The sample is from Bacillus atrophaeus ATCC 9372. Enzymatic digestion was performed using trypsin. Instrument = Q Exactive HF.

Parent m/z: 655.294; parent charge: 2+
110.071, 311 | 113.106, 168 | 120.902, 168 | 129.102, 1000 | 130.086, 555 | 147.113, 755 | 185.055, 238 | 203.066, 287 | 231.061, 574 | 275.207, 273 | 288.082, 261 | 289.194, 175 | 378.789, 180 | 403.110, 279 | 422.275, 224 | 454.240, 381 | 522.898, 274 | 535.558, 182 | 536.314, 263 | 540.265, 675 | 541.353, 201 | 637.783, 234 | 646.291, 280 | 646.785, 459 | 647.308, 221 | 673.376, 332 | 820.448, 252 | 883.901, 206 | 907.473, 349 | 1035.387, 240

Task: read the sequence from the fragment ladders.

The precursor at m/z 655.294, charge 2+, has a neutral mass of 1308.573 Da.

With water plus a proton (19.018) as the starting point, the y ladder from the C-terminus reads:
y1 147.113: +128.095 = K
y2 275.207: +128.094 = K
y3 422.275: +147.068 = F
y4 536.314: +114.039 = N
y5 673.376: +137.062 = H
y6 820.448: +147.072 = F
y7 907.473: +87.025 = S
Gap between the last y ion and the whole peptide (MH+): 402.11 = unidentified residues

b series, read from the N-terminus, starting from a proton (1.007):
b2 231.061: +230.054 = maybe D + D
b3 288.082: +57.021 = G
b4 403.110: +115.028 = D
b? 1035.387: +632.277 = unidentified residues
Final b -> MH+ less water: 256.18 = maybe K + K

These singly charged ions give only part of the sequence: (230.054 Da)GDSFHNFKK.

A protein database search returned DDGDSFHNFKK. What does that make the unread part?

DD weighs 230.054, for the gap of 230.054.
Peptide mass: 1308.573 Da (calculated).

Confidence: secure, 99%
Annotation: 110.071 (Imm-H) | 129.102 (y1-18) | 130.086 (y1-17) | 147.113 (y1) | 203.066 (a2) | 231.061 (b2) | 275.207 (y2) | 288.082 (b3) | 403.110 (b4) | 422.275 (y3) | 454.240 (y7^2+) | 536.314 (y4) | 540.265 (y9^2+) | 646.291 (precursor-18^2+) | 646.785 (precursor-17^2+) | 673.376 (y5) | 820.448 (y6) | 907.473 (y7) | 1035.387 (b9)